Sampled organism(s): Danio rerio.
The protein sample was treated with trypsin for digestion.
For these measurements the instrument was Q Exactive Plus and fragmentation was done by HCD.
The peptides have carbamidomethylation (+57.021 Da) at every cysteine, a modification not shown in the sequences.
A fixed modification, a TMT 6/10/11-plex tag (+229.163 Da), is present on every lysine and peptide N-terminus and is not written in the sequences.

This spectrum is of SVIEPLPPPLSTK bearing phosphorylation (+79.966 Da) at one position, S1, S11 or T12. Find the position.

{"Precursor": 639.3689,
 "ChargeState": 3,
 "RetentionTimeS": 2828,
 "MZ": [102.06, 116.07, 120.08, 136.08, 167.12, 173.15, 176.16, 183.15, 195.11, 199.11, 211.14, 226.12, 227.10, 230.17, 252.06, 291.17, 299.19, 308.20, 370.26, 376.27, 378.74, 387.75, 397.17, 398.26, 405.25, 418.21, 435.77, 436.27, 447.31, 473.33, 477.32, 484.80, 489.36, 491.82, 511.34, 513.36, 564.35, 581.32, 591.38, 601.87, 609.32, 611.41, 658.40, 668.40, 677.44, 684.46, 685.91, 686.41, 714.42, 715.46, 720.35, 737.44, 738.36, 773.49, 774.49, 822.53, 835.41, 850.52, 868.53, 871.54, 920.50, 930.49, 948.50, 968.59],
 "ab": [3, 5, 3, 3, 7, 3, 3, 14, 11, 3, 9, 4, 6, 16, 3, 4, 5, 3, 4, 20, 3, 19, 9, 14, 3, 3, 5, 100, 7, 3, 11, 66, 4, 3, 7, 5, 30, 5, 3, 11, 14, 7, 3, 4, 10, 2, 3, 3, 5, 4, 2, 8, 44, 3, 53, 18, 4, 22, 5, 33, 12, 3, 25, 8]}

The ions y_6++ at 436.27, y_7++ at 484.80 and y_5+ at 774.49 fit S1 and not S11. Placement on S1 fits y_6++ at 436.27, y_7++ at 484.80 and y_5+ at 774.49; placement on T12 does not. The modification is located at S1, i.e. S(ph)VIEPLPPPLSTK.

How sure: almost certain
Peaks accounted for: 376.27 is y_1+, 477.32 is y_2+, 564.35 is y_3+, 677.44 is y_4+, 774.49 is y_5+, 387.75 is y_5++, 871.54 is y_6+, 436.27 is y_6++, 968.59 is y_7+, 484.80 is y_7++, 397.17 is b_1+, 609.32 is b_3+, 738.36 is b_4+, 835.41 is b_5+, 948.50 is b_6+, 378.74 is y_5-H2O++, 398.26 is b_2-H3PO4+, 511.34 is b_3-H3PO4+, 720.35 is b_4-H2O+, 737.44 is b_5-H3PO4+, 850.52 is b_6-H3PO4+, 930.49 is b_6-H2O+, 581.32 is a_3+, 920.50 is a_6+, 167.12 is int. PP-CO, 183.15 is int. PL-CO, 195.11 is int. PP, 199.11 is int. EP-CO, 211.14 is int. PL, 227.10 is int. EP, 308.20 is int. PLP, 405.25 is int. PLPP, 102.06 is immonium E, 230.17 is whole tag